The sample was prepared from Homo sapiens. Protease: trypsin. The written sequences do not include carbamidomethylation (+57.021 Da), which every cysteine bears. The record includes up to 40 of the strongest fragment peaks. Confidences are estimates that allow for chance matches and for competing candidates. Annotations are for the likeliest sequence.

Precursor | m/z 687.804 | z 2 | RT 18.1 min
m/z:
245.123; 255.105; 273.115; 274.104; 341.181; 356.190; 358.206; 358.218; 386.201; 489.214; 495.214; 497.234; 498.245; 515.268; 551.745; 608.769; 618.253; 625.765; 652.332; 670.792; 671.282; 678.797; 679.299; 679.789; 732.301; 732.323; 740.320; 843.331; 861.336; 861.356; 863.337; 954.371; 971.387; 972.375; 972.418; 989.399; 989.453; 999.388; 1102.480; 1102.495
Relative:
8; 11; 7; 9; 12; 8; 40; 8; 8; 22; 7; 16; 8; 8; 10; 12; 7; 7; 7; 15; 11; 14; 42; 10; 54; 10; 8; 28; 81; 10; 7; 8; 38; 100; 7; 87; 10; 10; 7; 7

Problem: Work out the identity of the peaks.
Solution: a3 245.123, b3-H2O 255.105, b3 273.115, int NIQ 356.190, a4 358.206, b4 386.201, y3 489.214, b5-NH3 497.234, y8(2+) 551.745, y9(2+) 608.769, y4 618.253, precursor-H2O(2+) 678.797, precursor-NH3(2+) 679.299, y5 732.301, b7-NH3 740.320, y6-H2O 843.331, y6 861.336, y7-H2O 971.387, y7-NH3 972.375, y7 989.399, y8 1102.480

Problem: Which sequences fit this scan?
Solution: GTNIQENEY[Phospho]VK
Assignment confidence: 0.99
Not ruled out: none

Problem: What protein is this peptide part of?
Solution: Protein pelota homolog (PELO, Q9BRX2), residues 85 to 95.

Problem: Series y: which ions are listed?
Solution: y3, y4, y5, y6, y7, y8 and y9.

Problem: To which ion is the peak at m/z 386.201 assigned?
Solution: m/z 386.201 is assigned as b4, that is, the first 4 residues (GTNI), charge 1+.